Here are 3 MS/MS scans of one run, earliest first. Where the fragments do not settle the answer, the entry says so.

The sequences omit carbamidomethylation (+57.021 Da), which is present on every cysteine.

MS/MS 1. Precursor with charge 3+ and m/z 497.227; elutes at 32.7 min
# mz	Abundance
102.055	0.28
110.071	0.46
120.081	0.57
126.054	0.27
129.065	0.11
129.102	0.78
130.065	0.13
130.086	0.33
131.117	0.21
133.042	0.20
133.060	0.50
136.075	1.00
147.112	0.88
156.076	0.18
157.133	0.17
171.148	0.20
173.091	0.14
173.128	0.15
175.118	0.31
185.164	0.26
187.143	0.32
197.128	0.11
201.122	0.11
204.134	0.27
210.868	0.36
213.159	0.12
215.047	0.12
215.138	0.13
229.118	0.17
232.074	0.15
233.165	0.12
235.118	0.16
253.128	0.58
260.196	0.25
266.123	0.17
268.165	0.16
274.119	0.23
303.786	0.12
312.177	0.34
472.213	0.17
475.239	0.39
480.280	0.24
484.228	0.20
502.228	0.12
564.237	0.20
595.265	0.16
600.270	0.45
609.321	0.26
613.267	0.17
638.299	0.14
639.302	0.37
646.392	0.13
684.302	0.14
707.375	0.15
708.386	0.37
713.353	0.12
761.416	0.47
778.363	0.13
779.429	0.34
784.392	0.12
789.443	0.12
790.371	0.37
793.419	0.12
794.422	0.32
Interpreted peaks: no assignments
Interpretation: no peptide assigned
Precursor neutral mass: 1488.659 Da

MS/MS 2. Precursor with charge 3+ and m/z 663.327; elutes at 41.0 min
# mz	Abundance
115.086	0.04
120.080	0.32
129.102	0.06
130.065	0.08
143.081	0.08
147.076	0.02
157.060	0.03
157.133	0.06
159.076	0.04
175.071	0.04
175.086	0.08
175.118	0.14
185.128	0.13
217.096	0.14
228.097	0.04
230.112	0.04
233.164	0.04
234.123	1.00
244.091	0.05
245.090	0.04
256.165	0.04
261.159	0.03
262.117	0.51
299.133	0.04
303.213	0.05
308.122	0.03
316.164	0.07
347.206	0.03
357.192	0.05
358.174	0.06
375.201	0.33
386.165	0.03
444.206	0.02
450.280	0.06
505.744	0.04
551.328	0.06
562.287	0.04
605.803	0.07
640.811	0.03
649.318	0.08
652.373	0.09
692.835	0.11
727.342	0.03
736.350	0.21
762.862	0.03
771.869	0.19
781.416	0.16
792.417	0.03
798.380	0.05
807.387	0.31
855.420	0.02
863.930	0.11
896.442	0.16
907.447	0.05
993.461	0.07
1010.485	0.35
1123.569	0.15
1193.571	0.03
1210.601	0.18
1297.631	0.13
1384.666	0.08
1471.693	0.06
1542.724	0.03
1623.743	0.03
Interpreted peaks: no assignments
Interpretation: not identified
Precursor neutral mass: 1986.959 Da

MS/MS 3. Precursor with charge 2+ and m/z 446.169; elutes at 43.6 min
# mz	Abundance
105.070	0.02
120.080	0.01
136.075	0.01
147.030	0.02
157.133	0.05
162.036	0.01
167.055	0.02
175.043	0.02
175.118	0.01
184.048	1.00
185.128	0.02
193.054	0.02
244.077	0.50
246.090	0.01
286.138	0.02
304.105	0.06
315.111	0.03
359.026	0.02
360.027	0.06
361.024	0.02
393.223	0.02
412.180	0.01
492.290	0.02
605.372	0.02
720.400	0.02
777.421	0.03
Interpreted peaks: no assignments
Interpretation: unassigned
Precursor neutral mass: 890.323 Da

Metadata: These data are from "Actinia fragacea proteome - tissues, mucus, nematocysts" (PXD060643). This sample is of Actinia fragacea origin. The proteins had been digested by trypsin. Acquired on Q Exactive HF with HCD.